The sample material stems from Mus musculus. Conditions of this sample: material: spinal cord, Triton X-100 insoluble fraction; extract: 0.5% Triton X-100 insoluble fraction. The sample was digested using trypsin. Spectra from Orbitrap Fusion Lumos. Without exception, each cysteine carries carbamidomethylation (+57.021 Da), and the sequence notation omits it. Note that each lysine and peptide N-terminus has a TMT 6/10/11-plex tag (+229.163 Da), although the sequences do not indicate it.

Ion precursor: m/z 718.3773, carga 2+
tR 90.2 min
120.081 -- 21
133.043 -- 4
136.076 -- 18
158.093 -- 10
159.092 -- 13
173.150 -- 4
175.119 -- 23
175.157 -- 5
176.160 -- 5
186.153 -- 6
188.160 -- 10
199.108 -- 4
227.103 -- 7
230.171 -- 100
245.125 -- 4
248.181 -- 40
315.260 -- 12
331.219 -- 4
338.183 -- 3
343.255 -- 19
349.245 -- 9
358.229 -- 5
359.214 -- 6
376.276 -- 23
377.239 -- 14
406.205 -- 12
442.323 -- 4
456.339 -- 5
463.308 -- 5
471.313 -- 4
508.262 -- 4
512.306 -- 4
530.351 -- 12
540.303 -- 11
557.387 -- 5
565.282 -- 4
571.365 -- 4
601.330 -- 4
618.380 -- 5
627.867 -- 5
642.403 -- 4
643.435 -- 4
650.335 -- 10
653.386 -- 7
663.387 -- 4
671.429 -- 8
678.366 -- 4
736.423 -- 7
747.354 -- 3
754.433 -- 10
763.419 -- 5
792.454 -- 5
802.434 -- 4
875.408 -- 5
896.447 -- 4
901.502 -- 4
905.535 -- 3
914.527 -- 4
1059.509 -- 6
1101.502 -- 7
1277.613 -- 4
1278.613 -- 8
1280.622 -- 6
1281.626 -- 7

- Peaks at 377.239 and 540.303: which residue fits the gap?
  The spacing of 163.064 matches tyrosine (Y), whose residue mass is 163.063.

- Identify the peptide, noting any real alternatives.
  FYLTFEGSSR (confidence 99%)

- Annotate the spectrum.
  {"y1": 175.119, "y4": 406.205, "y8": 896.447, "y9": 1059.509, "b1": 377.239, "b2": 540.303, "b3": 653.386, "b4": 754.433, "b5": 901.502, "y1-NH3": 158.093, "y2-NH3": 245.125, "b4-H2O": 736.423, "a1": 349.245, "a2": 512.306, "Imm-F": 120.081, "Imm-Y": 136.076, "tag ion": 230.171}
Likely also present: ILTNWGHPEYTCIYR (3+), giving y2 338.183, b2 456.339, b3 557.387, b4 671.429, y6 875.408, b6 914.527, y8 1101.502